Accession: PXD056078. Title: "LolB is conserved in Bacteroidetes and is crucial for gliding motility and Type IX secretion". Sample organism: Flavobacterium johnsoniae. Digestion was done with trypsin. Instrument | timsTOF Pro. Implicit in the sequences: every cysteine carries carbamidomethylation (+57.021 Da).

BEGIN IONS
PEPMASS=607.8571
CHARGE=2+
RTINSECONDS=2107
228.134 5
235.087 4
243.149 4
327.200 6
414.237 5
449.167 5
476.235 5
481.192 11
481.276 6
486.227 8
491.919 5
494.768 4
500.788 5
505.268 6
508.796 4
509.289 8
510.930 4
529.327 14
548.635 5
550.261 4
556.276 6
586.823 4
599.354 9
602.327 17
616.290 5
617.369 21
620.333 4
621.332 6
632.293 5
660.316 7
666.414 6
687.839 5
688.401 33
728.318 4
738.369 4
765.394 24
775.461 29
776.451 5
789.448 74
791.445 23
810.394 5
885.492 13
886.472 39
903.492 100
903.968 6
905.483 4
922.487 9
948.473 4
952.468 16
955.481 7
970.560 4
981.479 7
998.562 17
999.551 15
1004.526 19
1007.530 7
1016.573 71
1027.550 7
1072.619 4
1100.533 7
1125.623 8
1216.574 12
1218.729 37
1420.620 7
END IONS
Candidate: VVINTASELIR [99%]
PTMs: none | Monoisotopic mass: 1213.7030 Da | Explained intensity: 48% | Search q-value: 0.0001 | Taxon: Flavobacterium johnsoniae | Measured neutral mass: 1213.700 Da
Matched peaks: y5 = 617.37 | y6 = 688.40 | y7 = 789.45 | y8 = 903.49 | y9 = 1016.57 | y9^2+ = 508.80 | y8-18 = 885.49 | y8-17 = 886.47 | y9-18 = 998.56 | y9-17 = 999.55 | precursor-17^2+ = 599.35 | IN internal = 228.13